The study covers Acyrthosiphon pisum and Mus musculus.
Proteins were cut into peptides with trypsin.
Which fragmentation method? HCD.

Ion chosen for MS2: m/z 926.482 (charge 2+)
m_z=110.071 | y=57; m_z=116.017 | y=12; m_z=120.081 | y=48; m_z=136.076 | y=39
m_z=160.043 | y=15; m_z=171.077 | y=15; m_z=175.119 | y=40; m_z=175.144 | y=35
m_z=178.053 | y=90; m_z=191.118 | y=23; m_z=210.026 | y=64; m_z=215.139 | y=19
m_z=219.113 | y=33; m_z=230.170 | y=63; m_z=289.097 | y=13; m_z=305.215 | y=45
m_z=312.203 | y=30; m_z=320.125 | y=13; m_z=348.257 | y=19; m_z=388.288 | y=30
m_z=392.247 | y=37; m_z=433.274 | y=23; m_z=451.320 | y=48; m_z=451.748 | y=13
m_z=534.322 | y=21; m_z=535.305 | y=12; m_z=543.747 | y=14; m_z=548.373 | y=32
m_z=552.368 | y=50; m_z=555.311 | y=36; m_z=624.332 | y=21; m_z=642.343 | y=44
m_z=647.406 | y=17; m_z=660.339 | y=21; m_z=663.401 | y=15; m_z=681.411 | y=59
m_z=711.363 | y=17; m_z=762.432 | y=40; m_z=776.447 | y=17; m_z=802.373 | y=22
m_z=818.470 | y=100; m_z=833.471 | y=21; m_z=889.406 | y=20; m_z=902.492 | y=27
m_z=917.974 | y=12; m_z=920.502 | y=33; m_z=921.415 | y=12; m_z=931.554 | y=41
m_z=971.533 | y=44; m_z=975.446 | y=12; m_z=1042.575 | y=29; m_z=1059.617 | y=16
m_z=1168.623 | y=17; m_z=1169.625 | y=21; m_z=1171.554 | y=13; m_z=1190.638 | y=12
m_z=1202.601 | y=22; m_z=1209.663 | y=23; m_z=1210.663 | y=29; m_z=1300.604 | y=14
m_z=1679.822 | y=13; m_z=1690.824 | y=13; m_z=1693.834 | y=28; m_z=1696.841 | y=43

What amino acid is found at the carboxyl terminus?
The residue is lysine (K).

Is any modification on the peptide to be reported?
Yes, this peptide carries carbamidomethylation on C6 and a TMTpro tag on K13.

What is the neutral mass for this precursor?
That works out to 1850.949 Da: (m/z − 1.00728) × 2.

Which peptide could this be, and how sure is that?
AFVDSC[Carbamidomethyl]LQLHETK[TMTpro]
Certainty: near certain, 99%

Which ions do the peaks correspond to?
y1	451.32
y2	552.37
y3	681.41
y4	818.47
y5	931.55
y6	1059.62
b2	219.11
b8	921.42
b10	1171.55
b11	1300.60
y3-H2O	663.40
a2	191.12
parent-NH3(2+)	917.97
imm. H	110.07
imm. F	120.08
cleaved tag	305.22

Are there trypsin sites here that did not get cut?
There are none.

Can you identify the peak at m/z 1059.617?
m/z 1059.617 represents y6, namely the last 6 residues (QLHETK), charge 1+.

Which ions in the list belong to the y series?
y1, y2, y3, y4, y5 and y6.

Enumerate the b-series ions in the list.
b2, b8, b10 and b11.